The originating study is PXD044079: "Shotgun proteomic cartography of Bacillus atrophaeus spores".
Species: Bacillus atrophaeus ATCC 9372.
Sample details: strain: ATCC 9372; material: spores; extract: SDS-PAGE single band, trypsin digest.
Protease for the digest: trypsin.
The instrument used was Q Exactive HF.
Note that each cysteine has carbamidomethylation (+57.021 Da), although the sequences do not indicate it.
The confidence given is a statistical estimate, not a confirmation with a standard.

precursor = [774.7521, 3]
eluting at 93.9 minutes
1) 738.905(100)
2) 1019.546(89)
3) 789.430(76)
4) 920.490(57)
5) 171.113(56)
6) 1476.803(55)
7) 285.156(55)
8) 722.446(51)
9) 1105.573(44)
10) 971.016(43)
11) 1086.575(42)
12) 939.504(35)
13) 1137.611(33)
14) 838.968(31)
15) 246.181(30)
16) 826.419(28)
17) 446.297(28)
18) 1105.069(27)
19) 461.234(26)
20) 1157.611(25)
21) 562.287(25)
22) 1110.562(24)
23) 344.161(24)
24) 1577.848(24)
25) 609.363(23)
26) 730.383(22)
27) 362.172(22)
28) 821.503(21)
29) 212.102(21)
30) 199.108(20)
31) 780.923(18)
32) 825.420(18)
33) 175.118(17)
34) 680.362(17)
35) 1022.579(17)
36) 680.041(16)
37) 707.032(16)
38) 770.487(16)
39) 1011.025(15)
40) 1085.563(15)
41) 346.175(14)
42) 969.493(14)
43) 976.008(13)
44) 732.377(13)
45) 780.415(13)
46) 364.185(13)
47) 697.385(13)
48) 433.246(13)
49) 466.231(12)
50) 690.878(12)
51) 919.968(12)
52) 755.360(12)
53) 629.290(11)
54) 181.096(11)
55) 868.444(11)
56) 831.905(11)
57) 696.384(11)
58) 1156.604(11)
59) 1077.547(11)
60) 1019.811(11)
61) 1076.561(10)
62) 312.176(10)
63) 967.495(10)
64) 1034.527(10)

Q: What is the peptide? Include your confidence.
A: LGNPTYVTPNKDNSVLYSIVK
Conf.: high, 99%

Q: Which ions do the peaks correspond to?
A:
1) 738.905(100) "y13++"
2) 1019.546(89) "y18++"
3) 789.430(76) "y14++"
4) 920.490(57) "y16++"
5) 171.113(56) "b2"
6) 1476.803(55) "y13"
7) 285.156(55) "b3"
8) 722.446(51) "y6"
9) 1105.573(44) "?"
10) 971.016(43) "y17++"
11) 1086.575(42) "?"
12) 939.504(35) "?"
13) 1137.611(33) "y10"
14) 838.968(31) "y15++"
15) 246.181(30) "y2"
16) 826.419(28) "?"
17) 446.297(28) "y4"
18) 1105.069(27) "y20++"
19) 461.234(26) "?"
20) 1157.611(25) "?"
21) 562.287(25) "int. PTYVT"
22) 1110.562(24) "?"
23) 344.161(24) "int. PTY-H2O"
24) 1577.848(24) "y14"
25) 609.363(23) "y5"
26) 730.383(22) "y13-NH3++"
27) 362.172(22) "int. PTY"
28) 821.503(21) "y7"
29) 212.102(21) "int. NP"
30) 199.108(20) "int. PT"
31) 780.923(18) "y14-NH3++"
32) 825.420(18) "?"
33) 175.118(17) "?"
34) 680.362(17) "?"
35) 1022.579(17) "y9"
36) 680.041(16) "?"
37) 707.032(16) "?"
38) 770.487(16) "?"
39) 1011.025(15) "y18-NH3++"
40) 1085.563(15) "?"
41) 346.175(14) "int. TYV-H2O"
42) 969.493(14) "?"
43) 976.008(13) "?"
44) 732.377(13) "?"
45) 780.415(13) "y14-H2O++"
46) 364.185(13) "int. TYV"
47) 697.385(13) "?"
48) 433.246(13) "?"
49) 466.231(12) "b5-NH3"
50) 690.878(12) "?"
51) 919.968(12) "?"
52) 755.360(12) "?"
53) 629.290(11) "b6-NH3"
54) 181.096(11) "int. PT-H2O"
55) 868.444(11) "?"
56) 831.905(11) "?"
57) 696.384(11) "?"
58) 1156.604(11) "?"
59) 1077.547(11) "?"
60) 1019.811(11) "?"
61) 1076.561(10) "y19++"
62) 312.176(10) "?"
63) 967.495(10) "?"
64) 1034.527(10) "?"
Probably mixed in: FNQAFIEAIAEHR, charge 2, m/z 773.40; its peaks: y1 175.118, y2 312.176, y7 825.420, b9 1034.527, b10 1105.573, y10 1156.604